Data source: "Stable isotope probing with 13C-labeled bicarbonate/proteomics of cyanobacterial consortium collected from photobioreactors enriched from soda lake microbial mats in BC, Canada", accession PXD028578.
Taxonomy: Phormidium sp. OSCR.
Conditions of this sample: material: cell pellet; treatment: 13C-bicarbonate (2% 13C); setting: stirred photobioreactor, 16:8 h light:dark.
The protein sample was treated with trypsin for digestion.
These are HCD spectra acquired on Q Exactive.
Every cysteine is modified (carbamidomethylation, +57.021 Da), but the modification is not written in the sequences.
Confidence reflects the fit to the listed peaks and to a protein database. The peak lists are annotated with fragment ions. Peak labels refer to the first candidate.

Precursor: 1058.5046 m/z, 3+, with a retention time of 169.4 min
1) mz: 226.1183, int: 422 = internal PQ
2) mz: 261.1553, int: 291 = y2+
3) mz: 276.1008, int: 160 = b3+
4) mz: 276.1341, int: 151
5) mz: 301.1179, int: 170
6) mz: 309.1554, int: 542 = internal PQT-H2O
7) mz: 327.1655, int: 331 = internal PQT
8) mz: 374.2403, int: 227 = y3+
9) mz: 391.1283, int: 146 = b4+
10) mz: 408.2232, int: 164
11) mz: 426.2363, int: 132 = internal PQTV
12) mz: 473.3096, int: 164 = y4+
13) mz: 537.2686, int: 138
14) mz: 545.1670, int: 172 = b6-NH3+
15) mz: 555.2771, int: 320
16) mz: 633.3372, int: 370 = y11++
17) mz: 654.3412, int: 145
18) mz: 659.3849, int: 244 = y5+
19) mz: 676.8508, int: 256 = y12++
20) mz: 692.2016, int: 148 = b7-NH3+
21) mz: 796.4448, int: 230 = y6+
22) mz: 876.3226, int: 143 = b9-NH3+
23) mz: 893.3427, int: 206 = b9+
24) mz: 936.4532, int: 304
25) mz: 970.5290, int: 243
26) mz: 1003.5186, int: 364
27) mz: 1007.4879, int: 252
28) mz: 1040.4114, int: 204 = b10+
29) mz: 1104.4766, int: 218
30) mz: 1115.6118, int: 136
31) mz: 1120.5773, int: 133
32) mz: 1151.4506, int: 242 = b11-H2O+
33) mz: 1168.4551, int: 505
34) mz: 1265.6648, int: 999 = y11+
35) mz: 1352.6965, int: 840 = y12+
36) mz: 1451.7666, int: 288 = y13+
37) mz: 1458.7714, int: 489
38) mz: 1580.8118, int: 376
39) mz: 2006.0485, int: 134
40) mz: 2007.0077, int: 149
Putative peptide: M(+15.99)GADNGM(+15.99)LAFEPQTVQVSPGDTVHWVINK (0.90)
Modified residues: oxidation on M1 and oxidation on M7
Elemental formula: C138H213N37O45S2
Precursor error: -1.2 ppm
Matched intensity: 61%
Backbone bonds with an ion: 12 of 28
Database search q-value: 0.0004
Measured neutral mass: 3172.492 Da